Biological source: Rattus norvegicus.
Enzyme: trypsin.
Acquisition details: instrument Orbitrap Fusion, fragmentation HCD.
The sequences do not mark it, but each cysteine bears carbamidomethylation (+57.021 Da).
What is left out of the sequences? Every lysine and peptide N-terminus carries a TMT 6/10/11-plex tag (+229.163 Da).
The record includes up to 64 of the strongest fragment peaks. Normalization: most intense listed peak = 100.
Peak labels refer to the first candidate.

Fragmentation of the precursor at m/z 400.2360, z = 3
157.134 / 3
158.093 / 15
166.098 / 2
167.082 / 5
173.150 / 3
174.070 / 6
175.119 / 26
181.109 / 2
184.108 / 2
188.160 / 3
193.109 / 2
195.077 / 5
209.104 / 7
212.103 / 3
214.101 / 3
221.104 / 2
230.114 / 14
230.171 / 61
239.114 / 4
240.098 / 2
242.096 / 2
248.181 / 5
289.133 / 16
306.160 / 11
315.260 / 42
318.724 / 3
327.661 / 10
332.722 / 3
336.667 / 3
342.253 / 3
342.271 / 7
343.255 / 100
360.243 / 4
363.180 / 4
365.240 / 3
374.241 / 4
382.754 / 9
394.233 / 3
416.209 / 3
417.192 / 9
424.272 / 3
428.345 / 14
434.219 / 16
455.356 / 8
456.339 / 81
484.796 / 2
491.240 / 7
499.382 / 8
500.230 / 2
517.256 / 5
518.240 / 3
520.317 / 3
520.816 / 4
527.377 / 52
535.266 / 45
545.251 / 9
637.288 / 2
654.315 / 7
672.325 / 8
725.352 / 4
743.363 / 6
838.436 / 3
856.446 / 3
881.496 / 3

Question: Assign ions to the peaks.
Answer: y1 = 175.119 | y2 = 306.160 | y3 = 434.219 | y4 = 535.266 | y5 = 672.325 | y5++ = 336.667 | y6 = 743.363 | y7 = 856.446 | b1 = 343.255 | b2 = 456.339 | b3 = 527.377 | b4++ = 332.722 | y1-NH3 = 158.093 | y2-NH3 = 289.133 | y3-H2O = 416.209 | y3-NH3 = 417.192 | y4-H2O = 517.256 | y4-NH3 = 518.240 | y5-H2O = 654.315 | y5-H2O++ = 327.661 | y6-H2O = 725.352 | y6-H2O++ = 363.180 | y7-H2O = 838.436 | b5-H2O++ = 374.241 | a1 = 315.260 | a2 = 428.345 | a3 = 499.382 | p-H2O+++ = 394.233 | internal AH-CO = 181.109 | internal AH = 209.104 | internal TQ-H2O = 212.103 | internal HT-H2O = 221.104 | internal TQ = 230.114 | internal HT = 239.114 | intact tag = 230.171

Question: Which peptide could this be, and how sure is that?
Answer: IIAHTQMR
Match confidence: near certain, 99%

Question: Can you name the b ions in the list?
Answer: b1, b2, b3 and b4.

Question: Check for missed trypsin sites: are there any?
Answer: No missed sites.

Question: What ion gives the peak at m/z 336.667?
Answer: For m/z 336.667, the assignment is y5++: the last 5 residues (HTQMR), charge 2+.